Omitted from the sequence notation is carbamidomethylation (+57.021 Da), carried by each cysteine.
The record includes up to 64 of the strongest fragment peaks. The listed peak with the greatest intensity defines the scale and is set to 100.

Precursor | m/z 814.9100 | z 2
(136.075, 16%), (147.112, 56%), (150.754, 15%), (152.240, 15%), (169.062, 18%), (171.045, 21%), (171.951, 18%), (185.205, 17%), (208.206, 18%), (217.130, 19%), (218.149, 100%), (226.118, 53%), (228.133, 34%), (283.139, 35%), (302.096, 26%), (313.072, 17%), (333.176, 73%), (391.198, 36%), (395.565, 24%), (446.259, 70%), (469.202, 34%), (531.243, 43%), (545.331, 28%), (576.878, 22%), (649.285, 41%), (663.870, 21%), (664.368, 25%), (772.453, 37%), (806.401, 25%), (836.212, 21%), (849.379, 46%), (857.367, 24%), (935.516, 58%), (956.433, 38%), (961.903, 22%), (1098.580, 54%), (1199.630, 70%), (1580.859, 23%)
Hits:
1. [Acetyl]-SGDKTYYVQVIDAK [85%]
Formula: C73H113N17O25
Calculated mass: 1627.8094 Da
Precursor error: -2.4 ppm
Bonds covered: 11 of 13
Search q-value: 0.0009
From protein: Chromosome partitioning protein ParA (Fjoh_4571, A5FB50)
Location: 213-226
Species: Flavobacterium johnsoniae
Neutral mass: 1627.805 Da
Residues whose order the peaks leave open: S1-D3
Marked peaks:
(136.075, 16%) [Imm-Y], (147.112, 56%) [y1], (150.754, 15%) [none], (152.240, 15%) [none], (169.062, 18%) [b2-H2O], (171.045, 21%) [none], (171.951, 18%) [none], (185.205, 17%) [none], (208.206, 18%) [none], (217.130, 19%) [none], (218.149, 100%) [y2], (226.118, 53%) [none], (228.133, 34%) [int. VQ], (283.139, 35%) [none], (302.096, 26%) [b3], (313.072, 17%) [none], (333.176, 73%) [y3], (391.198, 36%) [int. YVQ], (395.565, 24%) [none], (446.259, 70%) [y4], (469.202, 34%) [none], (531.243, 43%) [b5], (545.331, 28%) [y5], (576.878, 22%) [none], (649.285, 41%) [none], (663.870, 21%) [none], (664.368, 25%) [y11++], (772.453, 37%) [y7], (806.401, 25%) [precursor-NH3++], (836.212, 21%) [none], (849.379, 46%) [none], (857.367, 24%) [b7], (935.516, 58%) [y8], (956.433, 38%) [b8], (961.903, 22%) [none], (1098.580, 54%) [y9], (1199.630, 70%) [y10], (1580.859, 23%) [none]

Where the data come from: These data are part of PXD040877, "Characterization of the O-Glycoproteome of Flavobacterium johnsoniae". The sample was sourced from Flavobacterium johnsoniae UW101. The study characterises the O-glycoproteome of the gliding Bacteroidota bacterium Flavobacterium johnsoniae, identifying glycosylation sites and the major glycan structure. Cells were fractionated into membrane (cell envelope), soluble and culture fluid fractions. Each fraction was separated by SDS-PAGE into 12 bands and analysed. The sample: strain: UW101; extract: SDS-PAGE gel bands, trypsin digest. Peptides were generated by digestion with trypsin. MS used: Orbitrap Fusion Lumos.